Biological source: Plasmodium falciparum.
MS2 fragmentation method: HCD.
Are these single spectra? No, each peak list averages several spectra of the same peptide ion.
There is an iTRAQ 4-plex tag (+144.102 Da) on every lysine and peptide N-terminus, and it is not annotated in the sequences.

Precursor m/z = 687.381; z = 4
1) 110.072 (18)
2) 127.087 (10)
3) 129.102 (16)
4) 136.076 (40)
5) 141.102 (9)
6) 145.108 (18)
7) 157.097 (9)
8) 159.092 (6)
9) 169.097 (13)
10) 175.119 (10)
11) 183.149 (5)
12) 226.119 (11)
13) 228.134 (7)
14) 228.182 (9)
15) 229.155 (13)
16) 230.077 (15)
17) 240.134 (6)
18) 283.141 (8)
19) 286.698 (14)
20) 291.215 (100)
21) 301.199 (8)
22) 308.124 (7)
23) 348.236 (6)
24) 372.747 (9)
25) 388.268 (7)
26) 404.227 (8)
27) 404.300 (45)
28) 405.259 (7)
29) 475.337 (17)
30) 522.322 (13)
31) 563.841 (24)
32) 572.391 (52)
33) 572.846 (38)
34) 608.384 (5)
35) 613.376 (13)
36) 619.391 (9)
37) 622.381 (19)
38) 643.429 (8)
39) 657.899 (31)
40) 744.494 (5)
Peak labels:
  129.10 int(GV-28)
  141.10 int(AP-28)
  145.11 tag ion
  157.10 int(GV)
  169.10 int(AP)
  230.08 int(ND)
  240.13 int(APA)
  286.70 y4^2
  291.22 y1
  372.75 b4^2
  404.30 y2
  475.34 y3
  522.32 b7^2
  563.84 b8-18^2
  572.39 y4
  572.85 b8^2
  613.38 b9-18^2
  622.38 b9^2
  643.43 y5
  657.90 b10^2
  744.49 b4
Putative IDs:
#1 VLKDLGETVAMTGDGVNDAPALK [90%]
Chemical formula: C111[13C]9H204N29[15N]3O38S
Explained intensity: 71%
Bonds covered: 10 of 22
Order not fixed by the main ion series: V1-D4, L5-E7, M11-D18